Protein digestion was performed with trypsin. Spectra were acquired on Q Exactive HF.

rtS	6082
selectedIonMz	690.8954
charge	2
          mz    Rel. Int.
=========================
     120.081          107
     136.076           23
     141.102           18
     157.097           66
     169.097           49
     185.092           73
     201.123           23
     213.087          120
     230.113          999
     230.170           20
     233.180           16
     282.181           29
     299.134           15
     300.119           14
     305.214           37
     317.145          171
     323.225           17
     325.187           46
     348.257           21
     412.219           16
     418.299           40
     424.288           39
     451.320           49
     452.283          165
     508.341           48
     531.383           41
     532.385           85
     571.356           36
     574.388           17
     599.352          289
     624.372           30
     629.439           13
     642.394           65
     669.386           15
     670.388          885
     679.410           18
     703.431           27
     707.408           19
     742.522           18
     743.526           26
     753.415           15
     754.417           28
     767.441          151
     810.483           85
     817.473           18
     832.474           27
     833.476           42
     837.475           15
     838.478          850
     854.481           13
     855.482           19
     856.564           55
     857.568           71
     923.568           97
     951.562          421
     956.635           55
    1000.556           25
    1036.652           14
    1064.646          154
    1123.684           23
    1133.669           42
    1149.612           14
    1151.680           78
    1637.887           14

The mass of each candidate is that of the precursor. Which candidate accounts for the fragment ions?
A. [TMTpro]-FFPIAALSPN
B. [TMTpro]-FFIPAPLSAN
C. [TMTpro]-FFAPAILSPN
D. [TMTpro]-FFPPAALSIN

C: [TMTpro]-FFAPAILSPN. Matched b and y fragment ions: 7 for A, 2 for B, 10 for C and 2 for D.

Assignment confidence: 0.99
Peaks accounted for: Imm-F = 120.081; internal AP-CO = 141.102; internal SP-CO = 157.097; internal AP = 169.097; internal SP = 185.092; internal LS = 201.123; y2-NH3 = 213.087; y2 = 230.113; internal PAI = 282.181; y3-H2O = 299.134; y3-NH3 = 300.119; intact tag = 305.214; y3 = 317.145; y4-H2O = 412.219; a1 = 424.288; b1 = 452.283; a2 = 571.356; b2 = 599.352; a3 = 642.394; b3 = 670.388; b4 = 767.441; a5 = 810.483; b5 = 838.478; a6 = 923.568; b6 = 951.562; a7 = 1036.652; b7 = 1064.646; a8 = 1123.684; b8-H2O = 1133.669; b8 = 1151.680